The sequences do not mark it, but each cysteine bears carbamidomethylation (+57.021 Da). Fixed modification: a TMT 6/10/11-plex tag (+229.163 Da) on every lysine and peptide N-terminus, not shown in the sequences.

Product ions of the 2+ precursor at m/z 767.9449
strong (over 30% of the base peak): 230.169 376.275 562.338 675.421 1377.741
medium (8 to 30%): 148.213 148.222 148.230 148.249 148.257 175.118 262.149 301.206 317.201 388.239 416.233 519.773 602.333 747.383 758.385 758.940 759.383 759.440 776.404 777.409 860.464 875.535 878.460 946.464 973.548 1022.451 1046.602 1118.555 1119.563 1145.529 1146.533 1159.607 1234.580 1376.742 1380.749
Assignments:
y1 +K: 376.275
y3 +GE: 562.338
y4 +L: 675.421
y6 +SI: 875.535
y8 +GN: 1046.602
b1 +S: 317.201
b2 +A: 388.239
b6: 747.383
b7 +I: 860.464
b8 +L: 973.548
b10 +GE: 1159.607
parent-18^2: 758.940
tag ion: 230.169
parent-18^2 iso1: 759.440
Hits:
  SATGNSILGEK [very strong]
Calculated monoisotopic mass: 1533.8768 Da; Precursor error: -1.0 ppm; Intensity explained: 44%; Bond coverage: 8 of 10; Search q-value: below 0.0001

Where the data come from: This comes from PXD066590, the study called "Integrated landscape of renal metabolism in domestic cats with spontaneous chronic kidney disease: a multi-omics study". The sample material stems from Felis catus. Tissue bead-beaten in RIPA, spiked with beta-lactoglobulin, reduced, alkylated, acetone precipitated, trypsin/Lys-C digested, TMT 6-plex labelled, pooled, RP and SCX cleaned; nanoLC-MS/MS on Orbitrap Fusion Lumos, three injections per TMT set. Sample conditions: material: kidney cortex. The peptides come from proteins digested with trypsin. Instrument | Orbitrap Fusion Lumos.